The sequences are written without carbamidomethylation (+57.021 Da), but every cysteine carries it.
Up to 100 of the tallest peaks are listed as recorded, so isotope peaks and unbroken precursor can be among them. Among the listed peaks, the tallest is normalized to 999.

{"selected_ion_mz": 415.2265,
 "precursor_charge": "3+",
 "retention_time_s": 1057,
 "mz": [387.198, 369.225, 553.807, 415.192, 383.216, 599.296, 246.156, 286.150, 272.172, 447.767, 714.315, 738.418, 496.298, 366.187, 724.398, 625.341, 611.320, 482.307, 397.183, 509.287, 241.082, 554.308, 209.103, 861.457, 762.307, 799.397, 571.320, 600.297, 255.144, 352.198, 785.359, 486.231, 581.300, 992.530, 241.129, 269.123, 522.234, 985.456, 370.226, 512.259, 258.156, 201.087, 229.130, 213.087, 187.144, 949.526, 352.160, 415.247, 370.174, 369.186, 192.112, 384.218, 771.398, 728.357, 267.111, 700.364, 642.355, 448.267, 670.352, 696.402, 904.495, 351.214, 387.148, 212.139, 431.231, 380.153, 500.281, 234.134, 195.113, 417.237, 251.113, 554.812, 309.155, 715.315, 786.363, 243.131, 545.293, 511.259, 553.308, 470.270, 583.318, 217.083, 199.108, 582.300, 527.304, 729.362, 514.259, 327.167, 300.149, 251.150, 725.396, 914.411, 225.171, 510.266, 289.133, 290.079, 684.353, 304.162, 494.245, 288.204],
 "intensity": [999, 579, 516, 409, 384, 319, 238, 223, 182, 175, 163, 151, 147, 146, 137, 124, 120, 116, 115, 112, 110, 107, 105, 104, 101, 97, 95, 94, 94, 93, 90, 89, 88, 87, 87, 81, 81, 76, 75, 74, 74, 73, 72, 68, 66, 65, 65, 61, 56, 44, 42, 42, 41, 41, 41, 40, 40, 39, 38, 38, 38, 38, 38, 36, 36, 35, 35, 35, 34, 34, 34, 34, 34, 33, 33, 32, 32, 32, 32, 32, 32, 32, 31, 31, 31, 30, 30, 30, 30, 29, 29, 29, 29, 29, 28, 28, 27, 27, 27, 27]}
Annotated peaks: 246.156 y2+; 383.216 y3+; 192.112 y3++; 496.298 y4+; 625.341 y5+; 738.418 y6+; 447.767 y7++; 553.807 y9++; 861.457 b7+; 431.231 b7++; 229.130 y2-NH3+; 366.187 y3-NH3+; 992.530 y8-NH3+; 545.293 y9-NH3++; 369.186 internal PDR; 514.259 internal DRIE; 724.398 internal PDRIEL; 384.218 y3+ iso1; 448.267 y7++ iso1; 554.308 y9++ iso1; 554.812 y9++ iso2; 725.396 internal PDRIEL iso1
Proposed peptide: HPDRIELHAR 99%
Formula: C53H86N20O15 | Monoisotopic mass: 1242.6582 Da | Precursor mass error: -0.4 ppm | From protein: 1-acyl-sn-glycerol-3-phosphateacyltransferase-lik e protein (LMXM_31_1960, E9B2X4) | Residues: 264-273 | Taxon: Leishmania mexicana | Measured neutral mass: 1242.658 Da

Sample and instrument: The biological source of the sample is Leishmania mexicana MHOM/GT/2001/U1103. Protease used: trypsin. Peptides were fragmented with HCD and the spectra were recorded on Q Exactive.